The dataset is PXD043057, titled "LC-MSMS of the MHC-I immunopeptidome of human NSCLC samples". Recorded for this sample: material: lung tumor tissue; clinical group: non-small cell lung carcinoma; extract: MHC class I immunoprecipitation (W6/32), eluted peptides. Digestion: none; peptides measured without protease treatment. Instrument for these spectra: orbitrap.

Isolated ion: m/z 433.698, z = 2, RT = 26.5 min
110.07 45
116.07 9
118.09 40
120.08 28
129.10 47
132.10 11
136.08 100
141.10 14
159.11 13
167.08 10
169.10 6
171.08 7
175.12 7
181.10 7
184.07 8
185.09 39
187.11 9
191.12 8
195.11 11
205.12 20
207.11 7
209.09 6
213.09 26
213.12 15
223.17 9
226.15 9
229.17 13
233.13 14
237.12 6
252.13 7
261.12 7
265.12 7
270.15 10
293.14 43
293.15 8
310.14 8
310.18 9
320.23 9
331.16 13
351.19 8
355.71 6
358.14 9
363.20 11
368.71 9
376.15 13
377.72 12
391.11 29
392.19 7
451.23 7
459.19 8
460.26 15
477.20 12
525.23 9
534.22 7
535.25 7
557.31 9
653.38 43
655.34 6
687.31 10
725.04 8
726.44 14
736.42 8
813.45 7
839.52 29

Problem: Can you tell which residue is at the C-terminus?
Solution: Valine (V).

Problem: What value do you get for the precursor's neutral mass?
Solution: The value is 865.381 Da, the product of (m/z − 1.00728) and 2.

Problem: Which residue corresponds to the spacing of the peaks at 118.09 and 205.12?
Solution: The residue matching the gap of 87.03 is serine (S), residue mass 87.03.

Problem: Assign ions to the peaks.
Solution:
ion	m/z
y1 +V	118.09
y2 +S	205.12
b2 +DP	213.09
b3 +Y	376.15
b4 +T	477.20
b5 +G	534.22
y2-H2O	187.11
b3-H2O	358.14
b4-H2O	459.19
a2	185.09
immonium Y	136.08

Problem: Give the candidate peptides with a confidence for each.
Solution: DPYTGQSV
Reliability: almost certain, 99%

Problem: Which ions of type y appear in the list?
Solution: y1 and y2.

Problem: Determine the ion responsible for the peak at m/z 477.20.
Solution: Peak at m/z 477.20, assigned b4: the first 4 residues (DPYT), charge 1+.

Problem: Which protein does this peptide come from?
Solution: Plectin (PLEC, Q15149), residues 3244 to 3251.

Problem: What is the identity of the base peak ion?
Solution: It is immonium Y at m/z 136.08: the immonium ion of tyrosine.